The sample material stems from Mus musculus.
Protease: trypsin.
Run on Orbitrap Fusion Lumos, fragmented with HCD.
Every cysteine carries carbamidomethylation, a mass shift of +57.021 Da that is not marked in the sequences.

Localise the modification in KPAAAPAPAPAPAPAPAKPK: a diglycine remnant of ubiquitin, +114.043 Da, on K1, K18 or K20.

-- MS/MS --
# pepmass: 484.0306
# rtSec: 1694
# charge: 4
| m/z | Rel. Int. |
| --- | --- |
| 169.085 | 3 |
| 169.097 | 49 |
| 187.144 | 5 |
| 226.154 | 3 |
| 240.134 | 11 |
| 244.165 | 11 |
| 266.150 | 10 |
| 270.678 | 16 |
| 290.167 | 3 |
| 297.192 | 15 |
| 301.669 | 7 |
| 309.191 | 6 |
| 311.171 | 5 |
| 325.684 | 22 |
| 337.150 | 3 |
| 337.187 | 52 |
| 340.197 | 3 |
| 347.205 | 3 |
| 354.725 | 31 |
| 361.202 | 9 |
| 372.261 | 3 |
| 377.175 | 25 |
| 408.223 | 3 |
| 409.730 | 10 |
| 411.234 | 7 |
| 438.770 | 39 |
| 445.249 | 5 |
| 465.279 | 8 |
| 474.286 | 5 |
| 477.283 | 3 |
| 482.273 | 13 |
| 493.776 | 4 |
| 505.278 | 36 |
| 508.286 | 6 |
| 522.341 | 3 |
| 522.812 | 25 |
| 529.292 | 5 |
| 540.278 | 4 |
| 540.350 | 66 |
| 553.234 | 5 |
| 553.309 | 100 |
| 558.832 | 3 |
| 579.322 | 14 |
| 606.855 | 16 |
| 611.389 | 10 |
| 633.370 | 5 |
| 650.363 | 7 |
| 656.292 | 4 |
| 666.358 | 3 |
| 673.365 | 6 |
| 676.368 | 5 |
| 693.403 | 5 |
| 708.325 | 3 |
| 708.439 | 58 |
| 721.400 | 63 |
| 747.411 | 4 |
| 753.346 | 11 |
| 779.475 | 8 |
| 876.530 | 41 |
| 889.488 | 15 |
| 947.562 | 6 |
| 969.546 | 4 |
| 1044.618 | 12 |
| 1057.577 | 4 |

It sits on K1: K(+114.04)PAAAPAPAPAPAPAPAKPK. The site that agrees with y5 at 540.350, b5 at 553.309 and b7 at 721.400 is K1 and not K18. K1, not K20, is consistent with y5 at 540.350, b5 at 553.309 and b7 at 721.400.

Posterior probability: 0.95
Annotated peaks:
y2 +PK: 244.17
y3 +K: 372.26
y5 +PA: 540.35
y5^2: 270.68
y6 +A: 611.39
y7 +P: 708.44
y7^2: 354.73
y8 +A: 779.48
y9 +P: 876.53
y9^2: 438.77
y10 +A: 947.56
y10^2: 474.29
y11 +P: 1044.62
y11^2: 522.81
y13^2 +PA: 606.86
b2 +K(+114.04)P: 340.20
b3 +A: 411.23
b4 +A: 482.27
b5 +A: 553.31
b6 +P: 650.36
b6^2: 325.68
b7 +A: 721.40
b7^2: 361.20
b8^2 +P: 409.73
b9 +A: 889.49
b9^2: 445.25
b10^2 +P: 493.78
b11 +A: 1057.58
b11^2: 529.29
y2-H2O: 226.15
a7: 693.40
internal PA: 169.10
internal PAA: 240.13
internal PAP: 266.15
internal PAK: 297.19
internal PAAA: 311.17
internal APAP: 337.19
internal PAAAP: 408.22
internal PAPAK: 465.28
internal PAPAPA: 505.28